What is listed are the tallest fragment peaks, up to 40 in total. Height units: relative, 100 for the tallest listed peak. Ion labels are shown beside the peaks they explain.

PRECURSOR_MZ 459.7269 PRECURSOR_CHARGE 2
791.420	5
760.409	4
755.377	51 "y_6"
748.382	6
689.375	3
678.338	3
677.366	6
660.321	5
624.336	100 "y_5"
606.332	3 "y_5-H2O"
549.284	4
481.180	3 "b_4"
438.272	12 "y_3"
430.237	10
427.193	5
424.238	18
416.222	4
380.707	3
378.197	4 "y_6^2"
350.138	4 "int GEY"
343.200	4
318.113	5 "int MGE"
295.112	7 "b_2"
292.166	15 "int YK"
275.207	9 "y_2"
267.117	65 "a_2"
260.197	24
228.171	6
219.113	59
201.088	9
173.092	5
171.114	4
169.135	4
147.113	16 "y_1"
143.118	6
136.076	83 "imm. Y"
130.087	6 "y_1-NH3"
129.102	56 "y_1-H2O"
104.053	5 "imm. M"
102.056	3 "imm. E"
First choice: YMGEYKK
Confidence: secure, 99%
Close rivals: nothing close
Molecular formula: C42H63N9O12S; Theoretical neutral mass: 917.4317 Da; Cleavages seen: 5 of 6; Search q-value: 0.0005; From protein: DUF2193 domain-containing protein (MMP0961, Q6LYM9); Location: 238-244; Species: Methanococcus maripaludis; Measured neutral mass: 917.439 Da; Stretches of unproven order: G3-E4

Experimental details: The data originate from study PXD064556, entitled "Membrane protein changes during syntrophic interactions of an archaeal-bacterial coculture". The study covers Nitratidesulfovibrio vulgaris str. Hildenborough and Methanococcus maripaludis S2. Proteins were digested with trypsin. How were the spectra acquired? On Orbitrap Exploris 480, using HCD.